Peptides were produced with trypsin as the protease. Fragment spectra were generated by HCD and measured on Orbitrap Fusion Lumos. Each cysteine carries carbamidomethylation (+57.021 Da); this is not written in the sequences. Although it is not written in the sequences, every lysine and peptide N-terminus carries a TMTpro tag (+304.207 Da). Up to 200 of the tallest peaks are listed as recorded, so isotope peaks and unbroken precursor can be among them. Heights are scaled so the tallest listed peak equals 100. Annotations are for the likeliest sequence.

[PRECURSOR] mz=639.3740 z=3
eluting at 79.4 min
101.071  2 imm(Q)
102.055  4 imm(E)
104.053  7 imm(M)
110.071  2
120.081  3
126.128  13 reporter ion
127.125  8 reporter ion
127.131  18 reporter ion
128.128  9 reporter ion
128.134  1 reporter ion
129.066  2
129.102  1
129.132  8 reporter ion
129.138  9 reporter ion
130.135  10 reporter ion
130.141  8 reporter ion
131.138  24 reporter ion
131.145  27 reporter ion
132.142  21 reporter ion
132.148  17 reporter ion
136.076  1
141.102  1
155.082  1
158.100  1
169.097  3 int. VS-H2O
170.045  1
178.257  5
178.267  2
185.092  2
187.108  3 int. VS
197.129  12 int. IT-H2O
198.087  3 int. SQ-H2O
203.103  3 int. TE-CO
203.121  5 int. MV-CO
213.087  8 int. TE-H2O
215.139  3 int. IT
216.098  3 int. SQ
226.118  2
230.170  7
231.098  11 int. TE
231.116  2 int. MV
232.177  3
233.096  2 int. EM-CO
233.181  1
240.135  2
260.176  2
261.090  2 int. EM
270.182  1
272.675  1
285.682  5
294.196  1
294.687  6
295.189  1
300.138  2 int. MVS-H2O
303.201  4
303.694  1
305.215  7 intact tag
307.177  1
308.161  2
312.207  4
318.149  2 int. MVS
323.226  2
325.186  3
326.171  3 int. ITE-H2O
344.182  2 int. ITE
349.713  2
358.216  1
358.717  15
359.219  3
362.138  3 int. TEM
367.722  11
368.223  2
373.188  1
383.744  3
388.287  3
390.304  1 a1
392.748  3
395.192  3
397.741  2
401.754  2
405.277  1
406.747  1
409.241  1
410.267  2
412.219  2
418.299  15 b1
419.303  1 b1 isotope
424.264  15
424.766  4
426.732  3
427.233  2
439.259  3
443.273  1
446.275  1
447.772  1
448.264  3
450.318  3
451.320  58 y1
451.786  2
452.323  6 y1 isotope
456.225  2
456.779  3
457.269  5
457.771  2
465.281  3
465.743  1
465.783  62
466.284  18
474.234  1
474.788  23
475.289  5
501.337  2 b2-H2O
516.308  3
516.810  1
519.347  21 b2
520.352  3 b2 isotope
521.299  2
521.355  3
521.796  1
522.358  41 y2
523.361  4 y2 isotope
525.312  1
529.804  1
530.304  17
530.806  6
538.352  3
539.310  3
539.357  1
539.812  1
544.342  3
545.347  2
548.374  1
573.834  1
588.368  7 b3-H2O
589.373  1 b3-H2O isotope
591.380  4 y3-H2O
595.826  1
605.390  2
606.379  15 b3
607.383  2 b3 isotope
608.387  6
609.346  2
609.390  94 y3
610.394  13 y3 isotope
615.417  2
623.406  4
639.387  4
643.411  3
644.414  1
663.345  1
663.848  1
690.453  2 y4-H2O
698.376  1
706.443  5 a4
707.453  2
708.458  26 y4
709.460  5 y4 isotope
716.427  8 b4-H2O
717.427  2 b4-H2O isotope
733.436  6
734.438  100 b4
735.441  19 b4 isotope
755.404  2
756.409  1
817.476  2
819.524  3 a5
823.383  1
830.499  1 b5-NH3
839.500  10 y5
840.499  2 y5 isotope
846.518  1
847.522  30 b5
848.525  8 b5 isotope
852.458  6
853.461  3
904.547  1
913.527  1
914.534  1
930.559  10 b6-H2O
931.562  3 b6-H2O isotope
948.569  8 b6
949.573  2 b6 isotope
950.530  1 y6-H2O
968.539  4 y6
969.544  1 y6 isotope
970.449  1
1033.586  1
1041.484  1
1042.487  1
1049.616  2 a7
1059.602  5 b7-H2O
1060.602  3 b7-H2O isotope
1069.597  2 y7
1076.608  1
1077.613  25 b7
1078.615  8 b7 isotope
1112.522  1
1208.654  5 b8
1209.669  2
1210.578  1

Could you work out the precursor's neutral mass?
The m/z less the proton mass (1.00728), all multiplied by 3, is 1915.100 Da.

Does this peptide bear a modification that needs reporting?
No, none.

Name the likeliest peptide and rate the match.
#1 LTSQITEMVSAK (99%)

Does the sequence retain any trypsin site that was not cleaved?
None.